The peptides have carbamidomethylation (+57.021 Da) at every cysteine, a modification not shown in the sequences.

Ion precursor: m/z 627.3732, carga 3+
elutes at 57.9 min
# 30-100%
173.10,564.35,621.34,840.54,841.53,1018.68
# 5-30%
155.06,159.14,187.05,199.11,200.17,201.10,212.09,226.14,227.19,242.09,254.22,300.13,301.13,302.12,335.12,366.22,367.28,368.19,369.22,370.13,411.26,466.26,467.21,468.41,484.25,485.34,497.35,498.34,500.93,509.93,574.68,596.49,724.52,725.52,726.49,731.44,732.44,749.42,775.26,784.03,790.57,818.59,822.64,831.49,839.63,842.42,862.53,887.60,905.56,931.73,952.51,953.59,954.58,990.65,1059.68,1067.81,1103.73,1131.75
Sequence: TVLQR(+10.01)PLSLIQGPPGTGK(+8.01) [99%]
Elemental formula: C71[13C]12H144N18[15N]6O24 | Calculated mass: 1879.1010 Da | Precursor error: -1.7 ppm | Intensity explained: 51% | Protein: Regulator of nonsense transcripts 1 (UPF1, Q92900) | Protein's organism: Homo sapiens | Observed mass: 1879.098 Da
Peak labels: y1 (155.06), a2 (173.10), b2 (201.10), y2 (212.09), y4 (370.13), y5 (467.21), b9-H2O²⁺ (500.93), b9²⁺ (509.93), y6 (564.35), y7 (621.34), y8-H2O (731.44), y8-NH3 (732.44), y8 (749.42), y15²⁺ (784.03), a7 (790.57), b7 (818.59), y16-H2O²⁺ (831.49), y16²⁺ (840.54), y9 (862.53), b8-H2O (887.60), b8 (905.56), b9 (1018.68), b10 (1131.75)

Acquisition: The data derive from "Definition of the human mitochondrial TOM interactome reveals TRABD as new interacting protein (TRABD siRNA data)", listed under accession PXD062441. Species: Homo sapiens. The sample: strain: HEK293 Flp-In T-REx; material: whole cell lysate; medium: SILAC DMEM high glucose with 10% dialyzed FBS; time: 72 h after siRNA transfection; silac mix: TRABD siRNA versus non-targeting siRNA. Proteins were proteolysed with trypsin. Data were collected with HCD fragmentation on Orbitrap Ascend. Fragment masses are of low resolution, good to about 0.5 m/z.